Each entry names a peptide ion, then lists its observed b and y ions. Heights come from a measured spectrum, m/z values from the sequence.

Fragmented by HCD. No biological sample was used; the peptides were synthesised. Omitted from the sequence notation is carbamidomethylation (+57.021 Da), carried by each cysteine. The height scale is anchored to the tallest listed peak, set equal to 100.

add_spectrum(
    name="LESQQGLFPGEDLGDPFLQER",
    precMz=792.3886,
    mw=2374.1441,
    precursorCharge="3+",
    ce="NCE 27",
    peaks={175.119: (8, "y1"), 243.134: (3, "b2"), 304.162: (9, "y2"), 330.166: (3, "b3"), 395.216: (34, "y6²⁺"), 432.220: (14, "y3"), 452.730: (3, "y7²⁺"), 537.783: (2, "y9²⁺"), 545.304: (11, "y4"), 586.283: (13, "b5"), 643.305: (9, "b6"), 692.373: (5, "y5"), 736.854: (74, "y13²⁺"), 756.389: (21, "b7"), 789.425: (100, "y6"), 810.389: (39, "y14²⁺"), 903.457: (40, "b8"), 904.452: (29, "y7"), 959.471: (11, "y17²⁺"), 961.474: (67, "y8"), 1189.585: (10, "y10"), 1301.601: (4, "b12")}
)

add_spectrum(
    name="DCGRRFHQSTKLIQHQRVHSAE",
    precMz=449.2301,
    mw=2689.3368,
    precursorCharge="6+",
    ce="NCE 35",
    peaks={148.060: (100, "y1"), 219.098: (9, "y2"), 276.065: (2, "b2"), 310.477: (4, "b7³⁺"), 323.148: (6, "b5²⁺"), 353.163: (12, "b8³⁺"), 382.174: (6, "b9³⁺"), 396.682: (4, "b6²⁺"), 413.712: (2, "y7²⁺"), 458.555: (5, "b11³⁺"), 465.212: (47, "b7²⁺"), 482.241: (9, "y8²⁺"), 496.249: (16, "b12³⁺"), 529.241: (8, "b8²⁺"), 533.944: (4, "b13³⁺"), 572.757: (6, "b9²⁺"), 602.813: (3, "y10²⁺"), 622.316: (9, "b15³⁺"), 623.281: (11, "b10²⁺"), 659.355: (4, "y11²⁺"), 665.003: (4, "b16³⁺"), 687.328: (22, "b11²⁺"), 717.036: (8, "b17³⁺"), 743.870: (6, "b12²⁺"), 750.059: (5, "b18³⁺")}
)

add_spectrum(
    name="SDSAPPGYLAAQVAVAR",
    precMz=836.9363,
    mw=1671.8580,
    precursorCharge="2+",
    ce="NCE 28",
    peaks={175.119: (1, "y1"), 203.066: (1, "b2"), 246.156: (1, "y2"), 290.098: (2, "b3"), 345.224: (1, "y3"), 361.135: (1, "b4"), 416.262: (1, "y4"), 458.188: (1, "b5"), 515.330: (1, "y5"), 555.241: (1, "b6"), 608.346: (4, "y12²⁺"), 612.262: (1, "b7"), 643.389: (1, "y6"), 656.872: (100, "y13²⁺"), 692.391: (1, "y14²⁺"), 714.426: (2, "y7"), 775.326: (1, "b8"), 785.463: (4, "y8"), 888.410: (1, "b9"), 898.547: (4, "y9"), 959.447: (1, "b10"), 1030.484: (1, "b11"), 1061.610: (1, "y10"), 1118.632: (2, "y11"), 1158.543: (1, "b12"), 1215.684: (9, "y12"), 1257.611: (1, "b13"), 1312.737: (10, "y13")}
)

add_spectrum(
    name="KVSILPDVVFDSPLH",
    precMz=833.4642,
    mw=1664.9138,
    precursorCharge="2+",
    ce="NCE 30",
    peaks={156.077: (52, "y1"), 228.171: (12, "b2"), 269.161: (4, "y2"), 315.203: (8, "b3"), 366.214: (26, "y3"), 428.287: (21, "b4"), 453.246: (32, "y4"), 476.297: (1, "b9²⁺"), 541.371: (50, "b5"), 563.282: (5, "y10²⁺"), 568.273: (9, "y5"), 607.345: (1, "b11²⁺"), 619.824: (3, "y11²⁺"), 638.424: (2, "b6"), 650.861: (1, "b12²⁺"), 699.387: (1, "b13²⁺"), 715.341: (16, "y6"), 719.882: (1, "y13²⁺"), 753.451: (4, "b7"), 769.417: (1, "y14²⁺"), 814.409: (11, "y7"), 852.519: (6, "b8"), 913.478: (9, "y8"), 951.587: (7, "b9"), 1028.505: (4, "y9"), 1098.656: (2, "b10"), 1125.557: (100, "y10"), 1213.683: (7, "b11"), 1238.642: (20, "y11"), 1300.715: (4, "b12"), 1351.726: (3, "y12"), 1438.758: (7, "y13"), 1510.852: (2, "b14"), 1537.826: (1, "y14")}
)